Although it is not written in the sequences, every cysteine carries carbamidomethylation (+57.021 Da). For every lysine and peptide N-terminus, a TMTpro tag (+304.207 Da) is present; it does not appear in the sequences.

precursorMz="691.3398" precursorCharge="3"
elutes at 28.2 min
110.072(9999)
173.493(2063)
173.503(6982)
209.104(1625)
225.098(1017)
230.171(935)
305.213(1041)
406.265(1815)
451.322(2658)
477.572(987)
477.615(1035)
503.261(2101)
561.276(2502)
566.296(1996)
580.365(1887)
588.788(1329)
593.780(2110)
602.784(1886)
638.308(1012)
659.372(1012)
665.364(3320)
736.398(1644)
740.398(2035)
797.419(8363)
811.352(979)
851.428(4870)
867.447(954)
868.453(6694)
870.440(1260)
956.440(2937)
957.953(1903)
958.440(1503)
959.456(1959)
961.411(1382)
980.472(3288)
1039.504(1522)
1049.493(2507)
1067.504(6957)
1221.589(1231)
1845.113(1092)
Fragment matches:
y1	451.322
y2	580.365
y3	740.398
y4	797.419
y5	868.453
y6(2+)	503.261
y8	1221.589
b1	406.265
b2	566.296
b3	665.364
b4	736.398
b5	851.428
b6	980.472
b7	1067.504
b8(2+)	602.784
b9(2+)	638.308
b12(2+)	811.352
b7-H2O	1049.493
b8-H2O(2+)	593.780
a7	1039.504
int HA	209.104
int SH	225.098
Imm-H	110.072
cleaved tag	305.213
Call: TCVADESHAGCEK
Match confidence: very strong
Calculated monoisotopic mass: 2070.9960 Da
Mass error: +0.8 ppm
Matched intensity: 71%
Backbone bonds with an ion: 12 of 12
Protein: Albumin (ALB, P02769)
Protein positions: 76-88
Species: Bos taurus
Neutral mass: 2070.998 Da
Order taken from the database: none

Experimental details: The sample under study is from Mus musculus. Cleaved with trypsin. Spectra from Orbitrap Fusion, fragmentation method HCD.